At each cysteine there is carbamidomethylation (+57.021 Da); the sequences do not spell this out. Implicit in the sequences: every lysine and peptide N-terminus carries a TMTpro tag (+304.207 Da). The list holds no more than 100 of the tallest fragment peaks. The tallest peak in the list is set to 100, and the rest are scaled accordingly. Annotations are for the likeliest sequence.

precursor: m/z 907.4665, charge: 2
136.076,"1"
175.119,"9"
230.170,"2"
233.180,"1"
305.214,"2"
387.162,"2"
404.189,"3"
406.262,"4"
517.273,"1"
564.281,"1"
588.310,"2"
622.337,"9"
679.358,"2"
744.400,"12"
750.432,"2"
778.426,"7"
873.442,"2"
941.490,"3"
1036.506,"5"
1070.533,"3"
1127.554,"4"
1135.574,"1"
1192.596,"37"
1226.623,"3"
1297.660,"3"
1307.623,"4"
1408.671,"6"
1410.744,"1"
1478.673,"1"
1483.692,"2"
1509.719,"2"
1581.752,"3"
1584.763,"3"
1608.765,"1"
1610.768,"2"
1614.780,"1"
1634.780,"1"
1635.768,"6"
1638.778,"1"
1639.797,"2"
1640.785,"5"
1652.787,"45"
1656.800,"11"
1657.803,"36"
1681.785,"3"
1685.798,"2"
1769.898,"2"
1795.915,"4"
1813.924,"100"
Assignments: {"175.119": "y1+", "404.189": "y4+", "517.273": "y5+", "588.310": "y6+", "744.400": "y8+", "873.442": "y9+", "1036.506": "y10+", "1135.574": "y11+", "1192.596": "y12+", "1307.623": "y13+", "1408.671": "y14+", "406.262": "b1+", "622.337": "b3+", "679.358": "b4+", "778.426": "b5+", "941.490": "b6+", "1070.533": "b7+", "1127.554": "b8+", "1226.623": "b9+", "1297.660": "b10+", "1410.744": "b11+", "387.162": "y4-NH3+", "750.432": "a5+", "1813.924": "p+", "136.076": "imm Y", "305.214": "whole tag"}
Top hit: TTDGVYEGVAIGGDR (prob. 99%)
Modifications: only the fixed ones; Chemical formula: C71[13C]7H125N19[15N]2O28; Calculated mass: 1812.9178 Da

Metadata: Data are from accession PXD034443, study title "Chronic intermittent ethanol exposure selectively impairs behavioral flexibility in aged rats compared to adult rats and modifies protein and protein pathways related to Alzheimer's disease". Taxon: Rattus norvegicus. Sample details: material: hippocampus; time: young adult (8 weeks old at start); tmt mix: ethanol gavage and water gavage rats; fraction: 12. Proteins were proteolysed with trypsin. Instrument: Q Exactive HF.